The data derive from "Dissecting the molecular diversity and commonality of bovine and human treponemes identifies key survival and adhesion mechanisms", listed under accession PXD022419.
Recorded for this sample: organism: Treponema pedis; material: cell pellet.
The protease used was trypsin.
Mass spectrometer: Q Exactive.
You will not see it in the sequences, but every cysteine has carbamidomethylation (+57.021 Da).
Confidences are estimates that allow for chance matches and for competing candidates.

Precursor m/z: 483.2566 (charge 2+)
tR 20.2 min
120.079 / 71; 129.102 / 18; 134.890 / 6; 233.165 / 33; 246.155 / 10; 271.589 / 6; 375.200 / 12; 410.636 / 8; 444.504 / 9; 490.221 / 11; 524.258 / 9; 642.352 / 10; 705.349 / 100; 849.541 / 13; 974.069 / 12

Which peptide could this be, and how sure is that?
FISKDEAR
Match confidence: near certain, 98%

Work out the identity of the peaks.
F immonium: 120.08
a2: 233.17
y2: 246.16
y3: 375.20
y4: 490.22
y6: 705.35

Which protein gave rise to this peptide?
V-type ATP synthase alpha chain (atpA, S6A0N7, Treponema pedis), residues 529 to 536.

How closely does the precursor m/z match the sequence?
Referenced to the computed m/z of 483.2562, the error is +0.9 ppm.

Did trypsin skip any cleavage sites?
Cleavage did not occur after K4; the total is 1.